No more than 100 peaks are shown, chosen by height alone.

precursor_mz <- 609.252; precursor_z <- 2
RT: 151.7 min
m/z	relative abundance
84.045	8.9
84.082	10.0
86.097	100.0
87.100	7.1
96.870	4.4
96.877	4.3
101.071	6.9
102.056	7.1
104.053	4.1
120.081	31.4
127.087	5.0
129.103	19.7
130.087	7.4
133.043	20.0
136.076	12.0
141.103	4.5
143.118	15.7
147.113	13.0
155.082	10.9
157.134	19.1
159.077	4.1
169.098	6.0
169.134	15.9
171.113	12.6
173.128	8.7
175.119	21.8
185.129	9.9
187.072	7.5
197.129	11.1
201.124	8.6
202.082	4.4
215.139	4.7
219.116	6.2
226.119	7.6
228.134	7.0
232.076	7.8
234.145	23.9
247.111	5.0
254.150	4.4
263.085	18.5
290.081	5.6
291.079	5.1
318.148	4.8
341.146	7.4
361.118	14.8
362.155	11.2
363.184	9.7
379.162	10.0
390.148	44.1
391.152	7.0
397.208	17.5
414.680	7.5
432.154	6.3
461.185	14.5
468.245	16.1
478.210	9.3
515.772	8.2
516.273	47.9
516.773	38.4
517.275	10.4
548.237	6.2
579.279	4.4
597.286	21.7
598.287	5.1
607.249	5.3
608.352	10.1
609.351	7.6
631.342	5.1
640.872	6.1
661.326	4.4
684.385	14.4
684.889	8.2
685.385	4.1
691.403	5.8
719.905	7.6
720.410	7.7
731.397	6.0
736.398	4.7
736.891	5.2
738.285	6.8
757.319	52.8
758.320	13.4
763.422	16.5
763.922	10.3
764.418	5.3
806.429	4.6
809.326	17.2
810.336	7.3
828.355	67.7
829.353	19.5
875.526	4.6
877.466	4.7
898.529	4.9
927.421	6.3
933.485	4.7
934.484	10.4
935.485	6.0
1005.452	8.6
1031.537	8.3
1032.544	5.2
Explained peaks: y7 828.355 | y6 757.319 | b3 390.148 | immonium F 120.081 | y2 234.145 | y5 597.286 | immonium C(cam) 133.043 | y1-H2O 129.103 | y7 iso1 829.353 | a2 263.085 | y3 397.208 | y4 468.245 | internal-AC(cam)E 361.118 | b4 461.185 | y6 iso1 758.320 | y1 147.113 | immonium Y 136.076 | a3 362.155 | immonium K-NH3 84.082 | y6 2+ 379.162 | internal-FVAC(cam) 478.210 | immonium E-H2O 84.045 | y7 2+ 414.680 | y1-NH3 130.087 | immonium E 102.056 | b3 iso1 391.152 | y8 927.421 | internal-AC(cam)EA 432.154 | b2 291.079 | y5 iso1 598.287 | y5-H2O 579.279
Best candidate: C(pyrocam)FVAC(cam)EAYSK (confidence 75%); else anything else (confidence 25%)
Observed mass: 1216.489 Da

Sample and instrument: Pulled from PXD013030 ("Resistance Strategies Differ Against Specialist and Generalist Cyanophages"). Experimental condition: organism: Synechococcus; treatment: cyanophage infection. Proteolysis: trypsin. The fragmentation method was HCD, and the measurements were made on Q Exactive.